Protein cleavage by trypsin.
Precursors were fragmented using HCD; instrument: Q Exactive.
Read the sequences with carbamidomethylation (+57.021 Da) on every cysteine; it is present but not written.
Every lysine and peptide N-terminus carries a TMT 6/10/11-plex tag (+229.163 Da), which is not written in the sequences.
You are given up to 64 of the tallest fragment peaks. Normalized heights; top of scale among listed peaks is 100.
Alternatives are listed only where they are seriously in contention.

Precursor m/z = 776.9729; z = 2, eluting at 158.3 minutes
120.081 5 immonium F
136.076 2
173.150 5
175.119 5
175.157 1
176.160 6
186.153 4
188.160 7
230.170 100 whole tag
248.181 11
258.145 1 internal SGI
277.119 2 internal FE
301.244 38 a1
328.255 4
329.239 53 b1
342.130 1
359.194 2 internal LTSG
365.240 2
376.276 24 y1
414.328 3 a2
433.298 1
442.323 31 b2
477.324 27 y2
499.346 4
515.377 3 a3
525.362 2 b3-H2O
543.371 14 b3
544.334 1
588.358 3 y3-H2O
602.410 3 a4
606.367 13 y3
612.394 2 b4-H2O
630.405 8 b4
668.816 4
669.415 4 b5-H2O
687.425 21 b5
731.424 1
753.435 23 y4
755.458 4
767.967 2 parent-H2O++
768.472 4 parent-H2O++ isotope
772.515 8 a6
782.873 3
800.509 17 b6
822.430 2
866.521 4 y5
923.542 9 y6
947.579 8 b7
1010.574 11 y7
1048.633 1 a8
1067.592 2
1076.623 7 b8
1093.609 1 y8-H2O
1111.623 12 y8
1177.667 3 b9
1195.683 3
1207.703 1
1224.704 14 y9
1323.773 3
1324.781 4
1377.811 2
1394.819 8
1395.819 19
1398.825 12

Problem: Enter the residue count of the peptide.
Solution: Number of residues: 10.

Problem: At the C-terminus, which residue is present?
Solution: Lysine, written K.

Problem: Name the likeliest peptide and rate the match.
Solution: VLTSGIFETK, probability 99%